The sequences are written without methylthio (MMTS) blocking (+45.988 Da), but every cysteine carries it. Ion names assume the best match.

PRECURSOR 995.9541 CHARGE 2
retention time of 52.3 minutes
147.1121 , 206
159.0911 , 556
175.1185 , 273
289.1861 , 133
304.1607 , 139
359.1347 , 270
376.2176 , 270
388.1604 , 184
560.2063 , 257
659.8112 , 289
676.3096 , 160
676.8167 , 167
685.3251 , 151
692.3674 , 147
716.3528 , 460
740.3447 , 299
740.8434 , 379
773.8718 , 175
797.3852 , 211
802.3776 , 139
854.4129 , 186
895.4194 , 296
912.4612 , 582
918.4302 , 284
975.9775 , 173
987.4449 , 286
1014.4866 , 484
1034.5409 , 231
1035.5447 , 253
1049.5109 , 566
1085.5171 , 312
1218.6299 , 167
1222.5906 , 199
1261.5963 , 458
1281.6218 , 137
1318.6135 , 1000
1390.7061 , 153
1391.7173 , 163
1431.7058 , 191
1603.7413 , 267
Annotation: 175.1185: y1+ +R; 304.1607: y2+ +E; 692.3674: y5+ +FQI; 912.4612: y7+ +GY; 1049.5109: y8+ +H; 1261.5963: y10+ +PD; 1318.6135: y11+ +G; 659.8112: y11++; 1431.7058: y12+ +I; 716.3528: y12++; 773.8718: y13++ +D; 1603.7413: y14+ +G; 802.3776: y14++; 895.4194: y15++ +W; 388.1604: b3+ +NSW; 560.2063: b5+ +GD; 987.4449: p-NH3++; 359.1347: int. WGD; 159.0911: Imm-W
ID: NSWGDIGPDHGYFQIER, 0.99
PTMs: none | Molecular formula: C89H123N25O28 | Monoisotopic mass: 1989.8969 Da | Mass error: -1.7 ppm | Backbone bonds with an ion: 11 of 16 | From protein: Cathepsin L1-like (LOC103517125, A0A1S3DF42) | Protein positions: 315-331 | Taxon: Diaphorina citri
Probably co-isolated: RQAETELADAHEQLNELSAQATSISAAK (3+, m/z 994.83): 147.1121: y1+; 289.1861: y3+; 376.2176: y4+; 1014.4866: b9+; 1034.5409: y11+; 1085.5171: b10+; 1390.7061: y14+

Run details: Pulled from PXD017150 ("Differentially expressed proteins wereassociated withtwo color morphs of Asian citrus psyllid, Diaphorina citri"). The sample derives from Diaphorina citri. The enzyme used for digestion was trypsin. Spectra from Q Exactive.